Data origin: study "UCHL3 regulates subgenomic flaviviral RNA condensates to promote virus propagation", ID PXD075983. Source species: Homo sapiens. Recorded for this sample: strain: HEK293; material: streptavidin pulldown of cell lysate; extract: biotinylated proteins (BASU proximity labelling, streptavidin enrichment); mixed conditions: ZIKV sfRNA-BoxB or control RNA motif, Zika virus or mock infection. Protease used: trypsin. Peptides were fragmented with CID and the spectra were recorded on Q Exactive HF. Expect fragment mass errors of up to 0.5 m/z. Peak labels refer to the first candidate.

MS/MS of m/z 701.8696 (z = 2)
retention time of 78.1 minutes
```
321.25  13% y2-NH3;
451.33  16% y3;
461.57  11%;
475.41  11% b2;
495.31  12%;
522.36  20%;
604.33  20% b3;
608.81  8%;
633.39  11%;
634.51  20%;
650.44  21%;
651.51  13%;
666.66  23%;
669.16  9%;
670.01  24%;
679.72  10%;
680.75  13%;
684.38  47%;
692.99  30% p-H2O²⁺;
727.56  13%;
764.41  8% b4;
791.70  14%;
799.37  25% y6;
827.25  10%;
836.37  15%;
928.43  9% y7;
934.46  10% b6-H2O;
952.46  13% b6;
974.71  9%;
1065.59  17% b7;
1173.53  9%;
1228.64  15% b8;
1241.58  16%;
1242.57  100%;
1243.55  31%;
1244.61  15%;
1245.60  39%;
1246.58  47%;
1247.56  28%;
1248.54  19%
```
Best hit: (tmtpro)-GLEC(cam)STLYR (confidence 0.99)
Mods: a TMTpro tag on the N-terminus and carbamidomethylation on C4
Mass error: -0.0 ppm
Intensity explained: 24%
Bond coverage: 6 of 8
From protein: Phosphatidylinositol 3-kinase regulatory subunit alpha (PIK3R1, P27986)
Protein positions: 143-151
Residues whose order the peaks leave open: G1-L2, S5-T6